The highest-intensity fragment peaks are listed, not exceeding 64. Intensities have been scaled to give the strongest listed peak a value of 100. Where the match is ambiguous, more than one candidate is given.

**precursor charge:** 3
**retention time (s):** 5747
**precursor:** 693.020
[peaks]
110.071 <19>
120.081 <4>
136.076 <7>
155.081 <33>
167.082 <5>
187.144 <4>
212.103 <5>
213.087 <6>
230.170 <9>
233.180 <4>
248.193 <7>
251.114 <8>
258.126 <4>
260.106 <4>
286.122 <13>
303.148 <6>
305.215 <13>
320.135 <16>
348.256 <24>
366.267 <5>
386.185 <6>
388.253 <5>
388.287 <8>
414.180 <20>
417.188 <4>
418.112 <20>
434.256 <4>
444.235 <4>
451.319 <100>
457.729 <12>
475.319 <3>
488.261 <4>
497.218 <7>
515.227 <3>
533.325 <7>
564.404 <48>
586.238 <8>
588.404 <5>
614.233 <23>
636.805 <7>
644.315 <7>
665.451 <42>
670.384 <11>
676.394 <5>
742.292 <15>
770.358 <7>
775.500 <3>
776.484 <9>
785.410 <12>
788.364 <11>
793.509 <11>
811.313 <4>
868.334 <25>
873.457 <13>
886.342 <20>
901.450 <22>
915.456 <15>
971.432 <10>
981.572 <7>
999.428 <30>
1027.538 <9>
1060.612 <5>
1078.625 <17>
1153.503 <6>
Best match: [Acetyl]-AHS[Phospho]PVQSGLPGMQTLK[TMTpro] - 0.99
Mods: acetylation on the N-terminus, phosphorylation on S3 and a TMTpro tag on K16; Elemental formula: C81[13C]7H147N22[15N]2O29PS; Calculated mass: 2076.0400 Da; Matched intensity: 72%; Cleavages seen: 12 of 15; Protein match: Serine/threonine-protein kinase 24 (Stk24, B0LT89); Residues: 2-17; Precursor neutral mass: 2076.038 Da
What each peak is:
| m/z | ion |
|---|---|
| 451.32 | y1 |
| 564.40 | y2 |
| 665.45 | y3 |
| 155.08 | internal-PG |
| 999.43 | b9 |
| 868.33 | b8-18 |
| 614.23 | b5 |
| 901.45 | b9-98 |
| 414.18 | internal-PGMQ |
| 418.11 | b3 |
| 886.34 | b8 |
| 110.07 | H immonium |
| 1078.63 | y7 |
| 320.14 | b3-98 |
| 742.29 | b6 |
| 286.12 | internal-PGM |
| 305.22 | tag ion |
| 793.51 | y4 |
| 788.36 | b8-98 |
| 971.43 | a9 |
| 776.48 | y4-17 |
| 586.24 | a5 |
| 251.11 | b2 |
| 981.57 | y6 |
| 644.32 | b6-98 |
| 1153.50 | b11 |
| 388.25 | y4-18^2 |
| 1060.61 | y7-18 |
| 417.19 | b4-98 |
| 811.31 | b7-18 |
| 260.11 | internal-MQ |
| 775.50 | y4-18 |
| 515.23 | internal-PGMQT |

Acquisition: The origin of the sample is Rattus norvegicus. The sample: material: hippocampus; time: aged (70 weeks old at start); extract: phosphopeptide enrichment; tmt mix: ethanol gavage and water gavage rats; fraction: 5. Digestion protease: trypsin. What were the spectra measured on? Q Exactive HF.